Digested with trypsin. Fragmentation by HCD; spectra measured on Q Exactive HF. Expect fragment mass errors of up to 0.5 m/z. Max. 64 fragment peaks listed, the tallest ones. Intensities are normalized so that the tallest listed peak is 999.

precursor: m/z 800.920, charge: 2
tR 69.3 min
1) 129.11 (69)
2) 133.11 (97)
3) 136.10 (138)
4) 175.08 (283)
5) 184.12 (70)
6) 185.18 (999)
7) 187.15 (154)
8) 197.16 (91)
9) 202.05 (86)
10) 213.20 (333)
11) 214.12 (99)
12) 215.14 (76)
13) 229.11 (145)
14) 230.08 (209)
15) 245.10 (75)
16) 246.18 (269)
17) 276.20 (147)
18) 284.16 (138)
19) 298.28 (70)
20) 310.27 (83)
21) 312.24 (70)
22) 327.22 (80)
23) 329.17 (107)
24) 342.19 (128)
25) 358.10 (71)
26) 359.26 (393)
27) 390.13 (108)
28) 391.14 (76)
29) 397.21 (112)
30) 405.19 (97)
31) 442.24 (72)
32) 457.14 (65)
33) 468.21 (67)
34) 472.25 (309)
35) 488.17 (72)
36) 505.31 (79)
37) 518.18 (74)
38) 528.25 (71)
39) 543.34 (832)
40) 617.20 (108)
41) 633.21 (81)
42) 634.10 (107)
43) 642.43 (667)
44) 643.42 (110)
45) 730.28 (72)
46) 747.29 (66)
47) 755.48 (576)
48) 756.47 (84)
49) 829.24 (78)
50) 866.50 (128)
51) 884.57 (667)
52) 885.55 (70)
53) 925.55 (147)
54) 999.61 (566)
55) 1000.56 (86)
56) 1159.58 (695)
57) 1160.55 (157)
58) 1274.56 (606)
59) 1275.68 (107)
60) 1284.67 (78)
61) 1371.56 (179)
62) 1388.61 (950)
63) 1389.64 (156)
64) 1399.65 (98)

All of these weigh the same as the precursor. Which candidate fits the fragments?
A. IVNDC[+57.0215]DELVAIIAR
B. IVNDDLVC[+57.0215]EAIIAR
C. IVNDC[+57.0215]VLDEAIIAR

Which one? A, IVNDC[+57.0215]DELVAIIAR. In terms of matched b and y ions, the counts are 15 for A, 11 for B and 12 for C.

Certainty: confident
What each peak is: 175.08: y1 +R; 246.18: y2 +A; 359.26: y3 +I; 472.25: y4 +I; 543.34: y5 +A; 642.43: y6 +V; 755.48: y7 +L; 884.57: y8 +E; 999.61: y9 +D; 1159.58: y10 +C[+57.0215]; 1274.56: y11 +D; 1388.61: y12 +N; 213.20: b2 +IV; 327.22: b3 +N; 442.24: b4 +D; 229.11: y2-NH3; 342.19: y3-NH3; 866.50: y8-H2O; 1371.56: y12-NH3; 310.27: b3-NH3; 829.24: b7-NH3; 185.18: a2; 643.42: y6 M+1; 756.47: y7 M+1; 885.55: y8 M+1; 1000.56: y9 M+1; 1160.55: y10 M+1; 1275.68: y11 M+1; 1389.64: y12 M+1